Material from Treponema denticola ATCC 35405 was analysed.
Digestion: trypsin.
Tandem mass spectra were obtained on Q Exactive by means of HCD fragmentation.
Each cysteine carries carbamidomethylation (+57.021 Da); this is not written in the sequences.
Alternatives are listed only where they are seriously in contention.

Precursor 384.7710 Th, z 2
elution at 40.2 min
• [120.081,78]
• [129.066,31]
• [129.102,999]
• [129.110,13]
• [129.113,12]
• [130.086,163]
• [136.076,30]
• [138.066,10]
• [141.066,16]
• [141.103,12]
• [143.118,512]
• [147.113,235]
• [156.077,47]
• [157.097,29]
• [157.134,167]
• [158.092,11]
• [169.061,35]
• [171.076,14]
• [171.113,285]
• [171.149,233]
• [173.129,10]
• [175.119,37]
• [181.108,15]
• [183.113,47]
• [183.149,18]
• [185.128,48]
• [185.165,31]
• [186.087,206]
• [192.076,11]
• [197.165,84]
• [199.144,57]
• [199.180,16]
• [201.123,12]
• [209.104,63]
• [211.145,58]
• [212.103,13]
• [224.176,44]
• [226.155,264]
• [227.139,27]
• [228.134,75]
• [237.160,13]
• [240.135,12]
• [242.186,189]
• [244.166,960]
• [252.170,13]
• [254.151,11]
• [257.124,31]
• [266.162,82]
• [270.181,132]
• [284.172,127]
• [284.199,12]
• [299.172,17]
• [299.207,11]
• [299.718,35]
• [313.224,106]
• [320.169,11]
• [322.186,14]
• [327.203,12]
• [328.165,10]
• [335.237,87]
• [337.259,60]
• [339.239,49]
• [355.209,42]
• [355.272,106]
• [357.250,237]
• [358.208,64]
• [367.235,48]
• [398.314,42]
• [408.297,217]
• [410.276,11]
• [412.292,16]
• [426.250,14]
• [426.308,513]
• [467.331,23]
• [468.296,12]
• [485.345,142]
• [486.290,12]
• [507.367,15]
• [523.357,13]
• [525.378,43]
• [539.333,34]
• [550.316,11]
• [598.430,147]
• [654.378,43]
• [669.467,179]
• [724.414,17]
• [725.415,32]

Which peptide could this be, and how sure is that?
#1 VALKLPK (prob. 99%)

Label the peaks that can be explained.
129.102 y1-H2O
130.086 y1-NH3
143.118 a2
147.113 y1
171.113 b2
226.155 y2-H2O
227.139 y2-NH3
244.166 y2
284.199 b3
299.718 y5++
313.224 internal ALK
335.237 y6++
339.239 y3-H2O
355.272 internal LKL
357.250 y3
412.292 b4
426.308 internal ALKL
467.331 y4-H2O
485.345 y4
507.367 b5-H2O
525.378 b5
598.430 y5
669.467 y6
Looks chimeric with: VVAGVANALAHK [z=3] - b2 199.144, b3 270.181, y2 284.172, b4 327.203, y3 355.209, y4 468.296, y5 539.333, y7 724.414